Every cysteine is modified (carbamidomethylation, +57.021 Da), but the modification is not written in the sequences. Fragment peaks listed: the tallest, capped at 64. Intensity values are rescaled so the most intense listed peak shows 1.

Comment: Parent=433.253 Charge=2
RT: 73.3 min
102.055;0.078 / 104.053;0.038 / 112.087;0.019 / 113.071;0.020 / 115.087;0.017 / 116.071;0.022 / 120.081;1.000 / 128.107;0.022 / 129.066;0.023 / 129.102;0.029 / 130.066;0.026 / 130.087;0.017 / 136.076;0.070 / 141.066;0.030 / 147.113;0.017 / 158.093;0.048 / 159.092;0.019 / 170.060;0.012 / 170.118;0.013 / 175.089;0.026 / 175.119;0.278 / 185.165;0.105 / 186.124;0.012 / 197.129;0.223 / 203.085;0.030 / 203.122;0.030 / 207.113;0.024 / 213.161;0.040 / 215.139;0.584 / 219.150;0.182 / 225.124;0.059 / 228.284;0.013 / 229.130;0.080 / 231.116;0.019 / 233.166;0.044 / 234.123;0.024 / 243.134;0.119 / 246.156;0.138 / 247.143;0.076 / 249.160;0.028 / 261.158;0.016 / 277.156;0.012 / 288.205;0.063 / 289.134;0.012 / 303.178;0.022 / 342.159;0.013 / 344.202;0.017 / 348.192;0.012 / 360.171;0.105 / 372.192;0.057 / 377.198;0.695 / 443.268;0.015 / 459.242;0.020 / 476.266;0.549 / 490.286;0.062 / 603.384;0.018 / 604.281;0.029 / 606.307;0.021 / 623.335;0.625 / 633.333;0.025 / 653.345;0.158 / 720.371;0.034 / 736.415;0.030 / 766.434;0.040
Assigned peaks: y1 175.119, y3 377.198, y4 490.286, y5 653.345, y6 766.434, b2 213.161, y1-17 158.093, y2-17 289.134, y3-17 360.171, a2 185.165, int(YLA) 348.192, imm. M 104.053, imm. R-17 112.087, imm. Y 136.076
Putative peptide: VLYLAMR - 98%
Monoisotopic mass: 864.4891 Da
Matched intensity: 27%
Cleavages seen: 5 of 6
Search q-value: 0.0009
Residues whose order the peaks leave open: A5-M6

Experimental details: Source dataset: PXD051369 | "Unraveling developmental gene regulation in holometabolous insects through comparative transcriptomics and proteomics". Sample: Bombyx mori. Proteins were cut into peptides with trypsin. Instrument and fragmentation method: Orbitrap Exploris 480, HCD.